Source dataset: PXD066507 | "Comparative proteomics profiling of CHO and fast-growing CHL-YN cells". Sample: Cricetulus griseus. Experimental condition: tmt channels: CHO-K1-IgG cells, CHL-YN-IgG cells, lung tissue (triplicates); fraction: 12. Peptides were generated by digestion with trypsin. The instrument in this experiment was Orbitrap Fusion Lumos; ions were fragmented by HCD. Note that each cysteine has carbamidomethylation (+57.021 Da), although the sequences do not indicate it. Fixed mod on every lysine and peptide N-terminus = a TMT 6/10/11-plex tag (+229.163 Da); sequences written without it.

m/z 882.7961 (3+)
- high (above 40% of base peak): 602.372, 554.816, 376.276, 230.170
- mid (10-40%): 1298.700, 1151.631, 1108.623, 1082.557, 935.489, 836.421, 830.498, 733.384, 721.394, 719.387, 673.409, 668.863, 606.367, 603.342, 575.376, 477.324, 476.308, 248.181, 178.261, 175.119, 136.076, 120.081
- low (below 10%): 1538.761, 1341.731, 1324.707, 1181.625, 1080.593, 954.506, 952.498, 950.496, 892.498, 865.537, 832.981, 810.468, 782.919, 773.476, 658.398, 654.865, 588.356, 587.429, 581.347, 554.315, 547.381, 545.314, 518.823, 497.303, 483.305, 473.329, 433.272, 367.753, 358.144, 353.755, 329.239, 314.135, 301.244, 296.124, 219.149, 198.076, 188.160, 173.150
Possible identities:
- KFMQDPMEVFVDDETK (prob. 0.99)
PTMs: only the fixed ones; Formula: C110[13C]12H191N22[15N]3O35S2; Monoisotopic mass: 2645.3689 Da; Bonds covered: 15 of 15; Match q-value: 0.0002
Peak annotations: immonium F at 120.081, intact tag at 230.170, int PME at 358.144, b2(2+) at 367.753, y1 at 376.276, b3(2+) at 433.272, y2 at 477.324, b4(2+) at 497.303, b5(2+) at 554.816, b1 at 587.429, y3-H2O at 588.356, b6(2+) at 603.342, y3 at 606.367, b7(2+) at 668.863, y4 at 721.394, b8(2+) at 733.384, b9(2+) at 782.919, y5 at 836.421, b3 at 865.537, y6 at 935.489, y7 at 1082.557, b5 at 1108.623, y8 at 1181.625, y11 at 1538.761
Probably co-isolated: VFVPTGYSAFPSEILHAPEK, charge 3, m/z 883.16; its peaks: b2 at 476.308, b3 at 575.376, y3 at 602.372, y4 at 673.409, b5 at 773.476, y5 at 810.468, b6 at 830.498, b8 at 1080.593, b9 at 1151.631, b10 at 1298.700